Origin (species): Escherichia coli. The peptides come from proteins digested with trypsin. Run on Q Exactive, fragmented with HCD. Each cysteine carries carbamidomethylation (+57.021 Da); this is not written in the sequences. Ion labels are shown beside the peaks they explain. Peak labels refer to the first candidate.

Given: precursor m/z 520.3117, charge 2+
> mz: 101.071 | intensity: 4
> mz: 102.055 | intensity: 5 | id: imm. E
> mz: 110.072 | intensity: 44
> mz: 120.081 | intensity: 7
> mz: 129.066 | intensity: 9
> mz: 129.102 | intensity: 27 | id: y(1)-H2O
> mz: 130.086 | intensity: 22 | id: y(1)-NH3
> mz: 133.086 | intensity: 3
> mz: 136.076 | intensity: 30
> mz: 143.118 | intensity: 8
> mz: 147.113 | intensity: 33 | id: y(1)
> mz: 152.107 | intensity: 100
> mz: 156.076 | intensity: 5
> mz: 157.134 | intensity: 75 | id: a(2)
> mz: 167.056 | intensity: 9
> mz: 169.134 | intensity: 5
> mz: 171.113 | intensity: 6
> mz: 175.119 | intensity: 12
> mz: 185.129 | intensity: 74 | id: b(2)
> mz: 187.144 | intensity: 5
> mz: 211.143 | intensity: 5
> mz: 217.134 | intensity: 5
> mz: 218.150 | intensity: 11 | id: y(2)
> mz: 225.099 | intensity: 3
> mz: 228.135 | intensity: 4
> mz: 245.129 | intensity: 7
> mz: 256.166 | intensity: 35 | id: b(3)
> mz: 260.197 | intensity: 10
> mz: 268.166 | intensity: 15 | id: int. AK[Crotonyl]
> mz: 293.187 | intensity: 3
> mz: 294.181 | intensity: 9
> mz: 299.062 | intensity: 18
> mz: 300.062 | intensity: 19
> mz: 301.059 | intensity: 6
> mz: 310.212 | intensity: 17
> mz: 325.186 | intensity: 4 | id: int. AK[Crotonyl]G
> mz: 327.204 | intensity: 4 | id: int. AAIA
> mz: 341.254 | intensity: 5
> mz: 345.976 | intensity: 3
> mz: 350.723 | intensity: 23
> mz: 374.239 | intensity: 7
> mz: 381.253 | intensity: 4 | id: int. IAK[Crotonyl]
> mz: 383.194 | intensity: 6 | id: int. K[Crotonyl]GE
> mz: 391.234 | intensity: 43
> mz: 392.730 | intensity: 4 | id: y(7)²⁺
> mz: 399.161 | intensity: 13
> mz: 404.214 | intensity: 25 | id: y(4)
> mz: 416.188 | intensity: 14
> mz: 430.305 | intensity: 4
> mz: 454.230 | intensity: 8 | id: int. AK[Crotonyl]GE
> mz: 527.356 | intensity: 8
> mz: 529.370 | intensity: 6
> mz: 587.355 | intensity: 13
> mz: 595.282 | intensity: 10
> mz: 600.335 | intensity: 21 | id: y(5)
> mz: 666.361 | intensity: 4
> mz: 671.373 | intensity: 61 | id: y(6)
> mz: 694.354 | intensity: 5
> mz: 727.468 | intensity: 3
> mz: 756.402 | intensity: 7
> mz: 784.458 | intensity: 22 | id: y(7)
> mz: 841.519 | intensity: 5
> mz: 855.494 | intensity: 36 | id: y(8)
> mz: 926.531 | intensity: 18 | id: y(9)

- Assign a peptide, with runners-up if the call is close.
  LAAIAK[Crotonyl]GEAK
ID confidence: fairly confident, 90%
Not ruled out: nothing close

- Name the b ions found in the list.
  b2 and b3.

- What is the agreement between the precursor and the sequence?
  Theoretical m/z 520.3109; mass error +1.4 ppm.